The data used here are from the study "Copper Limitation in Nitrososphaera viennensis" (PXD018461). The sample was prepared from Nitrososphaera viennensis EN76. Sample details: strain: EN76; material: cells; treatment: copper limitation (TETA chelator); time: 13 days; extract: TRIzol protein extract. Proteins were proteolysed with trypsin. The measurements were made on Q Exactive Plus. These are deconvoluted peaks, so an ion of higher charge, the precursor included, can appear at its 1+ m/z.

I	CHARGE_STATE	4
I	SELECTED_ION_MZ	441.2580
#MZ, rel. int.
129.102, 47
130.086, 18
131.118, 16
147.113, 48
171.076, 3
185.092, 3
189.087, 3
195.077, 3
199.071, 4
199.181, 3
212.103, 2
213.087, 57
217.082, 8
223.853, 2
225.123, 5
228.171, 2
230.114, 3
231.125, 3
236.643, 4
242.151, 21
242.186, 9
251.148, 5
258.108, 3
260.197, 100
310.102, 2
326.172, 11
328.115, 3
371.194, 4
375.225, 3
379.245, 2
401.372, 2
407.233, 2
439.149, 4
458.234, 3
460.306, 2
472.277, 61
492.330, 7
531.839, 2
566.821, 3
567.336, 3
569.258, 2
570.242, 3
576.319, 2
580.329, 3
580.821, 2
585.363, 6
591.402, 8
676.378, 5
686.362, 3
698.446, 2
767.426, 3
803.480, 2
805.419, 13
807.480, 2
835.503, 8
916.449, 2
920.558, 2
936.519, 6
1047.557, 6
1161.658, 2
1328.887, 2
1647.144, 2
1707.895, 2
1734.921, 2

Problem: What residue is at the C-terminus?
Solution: Lysine, i.e. K.

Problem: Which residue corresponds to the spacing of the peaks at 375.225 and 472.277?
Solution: The gap amounts to 97.052; the matching residue is proline (P) at residue mass 97.053.

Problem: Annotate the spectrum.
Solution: 147.11: y1+ +K, 260.20: y2+ +I, 375.23: y3+ +D, 472.28: y4+ +P, 236.64: y4++, 585.36: y5+ +L, 698.45: y6+ +L, 835.50: y7+ +H, 531.84: y9++ +VK, 242.15: b2+ +IQ, 371.19: b3+ +E, 129.10: y1-H2O+, 130.09: y1-NH3+, 242.19: y2-H2O+, 225.12: b2-NH3+, 569.26: b5-H2O+, 570.24: b5-NH3+, 1047.56: b9-NH3+, 580.33: b10-H2O++, 580.82: b10-NH3++, 185.09: internal-PD-CO, 189.09: internal-ES-CO, 199.07: internal-ES-H2O, 213.09: internal-PD, 217.08: internal-ES, 228.17: internal-VK, 230.11: internal-QE-CO, 251.15: internal-HL, 258.11: internal-QE, 326.17: internal-LPD, 379.25: internal-KHL, 492.33: internal-KHLL

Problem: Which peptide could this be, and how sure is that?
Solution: {"IQESEIVKHLLPDIK": "firm"}

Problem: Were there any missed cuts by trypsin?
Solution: Missed cleavages: 1; C-terminal to K8.

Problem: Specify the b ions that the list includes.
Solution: b2 and b3.

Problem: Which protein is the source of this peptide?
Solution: Small ribosomal subunit protein uS5 (rps5p, A0A060HQ02), residues 42 to 56.

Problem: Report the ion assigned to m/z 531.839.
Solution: The annotation at m/z 531.839 is y9++, which stands for the last 9 residues (VKHLLPDIK), charge 2+.